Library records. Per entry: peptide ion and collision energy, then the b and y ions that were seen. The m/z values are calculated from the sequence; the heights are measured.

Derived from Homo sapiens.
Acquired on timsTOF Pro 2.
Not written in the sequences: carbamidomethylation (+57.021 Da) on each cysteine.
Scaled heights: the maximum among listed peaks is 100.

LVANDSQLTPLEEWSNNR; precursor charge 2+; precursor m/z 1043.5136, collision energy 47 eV
```text
284.197   70 [b3]
398.240   71 [b4]
403.205   39 [y3]
490.237   96 [y4]
513.267   100 [b5]
676.316   69 [y5]
728.357   90 [b7]
805.359   58 [y6]
841.441   63 [b8]
934.401   72 [y7]
942.489   69 [b9]
1039.542   34 [b10]
1144.538   84 [y9]
1245.586   47 [y10]
1358.670   58 [y11]
```

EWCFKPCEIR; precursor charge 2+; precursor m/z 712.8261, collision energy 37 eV
```text
288.203   14 [y2]
316.129   14 [b2]
417.246   4 [y3]
476.160   36 [b3]
577.276   10 [y4]
623.228   4 [b4]
674.329   100 [y5]
751.323   6 [b5]
802.424   30 [y6]
848.376   4 [b6]
949.492   32 [y7]
1008.407   2 [b7]
1109.523   20 [y8]
1137.449   4 [b8]
1250.533   3 [b9]
```

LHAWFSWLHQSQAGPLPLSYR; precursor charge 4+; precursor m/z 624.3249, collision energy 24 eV
```text
318.179   22 [y5++]
338.182   17 [y2]
423.248   12 [y7++]
425.214   15 [y3]
451.758   23 [y8++]
487.277   23 [y9++]
538.298   22 [y4]
635.351   100 [y5]
653.828   13 [b10++]
655.335   13 [b5]
727.381   20 [y13++]
748.435   25 [y6]
761.373   20 [b12++]
796.891   13 [b13++]
825.402   51 [b14++]
845.488   14 [y7]
902.509   8 [y8]
928.446   9 [b7]
930.471   32 [b16++]
```

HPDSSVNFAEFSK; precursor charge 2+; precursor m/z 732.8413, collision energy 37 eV
```text
235.119   62 [b2]
350.146   36 [b3]
381.213   80 [y3]
437.178   53 [b4]
510.256   52 [y4]
524.210   100 [b5]
581.293   62 [y5]
623.278   36 [b6]
728.361   83 [y6]
737.321   78 [b7]
842.404   79 [y7]
884.390   16 [b8]
955.427   32 [b9]
1028.505   38 [y9]
1084.469   77 [b10]
1115.537   60 [y10]
1230.564   28 [y11]
1231.538   52 [b11]
1327.616   64 [y12]
```

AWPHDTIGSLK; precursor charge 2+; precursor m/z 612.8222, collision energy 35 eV
```text
347.229   42 [y3]
517.334   52 [y5]
618.382   79 [y6]
708.310   29 [b6]
733.409   60 [y7]
821.394   100 [b7]
870.468   86 [y8]
965.448   82 [b9]
967.521   67 [y9]
```

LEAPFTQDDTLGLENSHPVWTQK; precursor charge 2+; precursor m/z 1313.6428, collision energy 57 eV
```text
659.340   33 [b6]
758.420   100 [y6]
1017.452   98 [b9]
1096.553   46 [y9]
1225.596   69 [y10]
1231.584   57 [b11]
```

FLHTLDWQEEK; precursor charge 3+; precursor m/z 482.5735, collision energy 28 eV
```text
364.192   93 [b6++]
398.219   51 [b3]
499.266   63 [b4]
533.257   60 [y4]
612.350   27 [b5]
649.822   47 [y10++]
719.336   70 [y5]
727.377   100 [b6]
834.363   57 [y6]
913.457   4 [b7]
1048.495   70 [y8]
```

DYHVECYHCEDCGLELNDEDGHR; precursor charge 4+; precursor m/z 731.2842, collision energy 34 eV
```text
478.215   56 [y8++]
484.226   42 [y4]
515.225   38 [b4]
613.269   61 [y5]
644.267   48 [b5]
728.296   76 [y6]
842.339   18 [y7]
863.290   100 [b13++]
919.832   41 [b14++]
955.423   25 [y8]
967.361   17 [b7]
984.353   21 [b15++]
1040.895   81 [b16++]
1097.917   17 [b17++]
```

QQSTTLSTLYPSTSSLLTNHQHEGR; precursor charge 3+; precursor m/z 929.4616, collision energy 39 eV
```text
445.204   38 [b4]
546.252   45 [b5]
646.329   53 [y11++]
659.336   40 [b6]
746.368   60 [b7]
832.411   61 [y15++]
847.416   35 [b8]
877.402   67 [y7]
913.943   68 [y16++]
960.500   45 [b9]
970.485   42 [y17++]
978.450   32 [y8]
1021.008   59 [y18++]
1064.525   52 [y19++]
1091.534   52 [y9]
1121.067   100 [y20++]
1171.590   47 [y21++]
```

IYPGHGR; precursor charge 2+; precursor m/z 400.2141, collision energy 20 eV
```text
232.140   15 [y2]
277.155   11 [b2]
369.199   18 [y3]
426.221   19 [y4]
523.274   100 [y5]
686.337   27 [y6]
```

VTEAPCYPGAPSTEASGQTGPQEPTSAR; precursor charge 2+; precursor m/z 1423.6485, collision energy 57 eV
```text
401.203   96 [b4]
531.289   100 [y5]
658.286   46 [b6]
821.350   49 [b7]
885.442   75 [y8]
942.464   80 [y9]
975.424   46 [b9]
1043.512   39 [y10]
1046.461   82 [b10]
1171.570   80 [y11]
1228.592   85 [y12]
1331.594   29 [b13]
```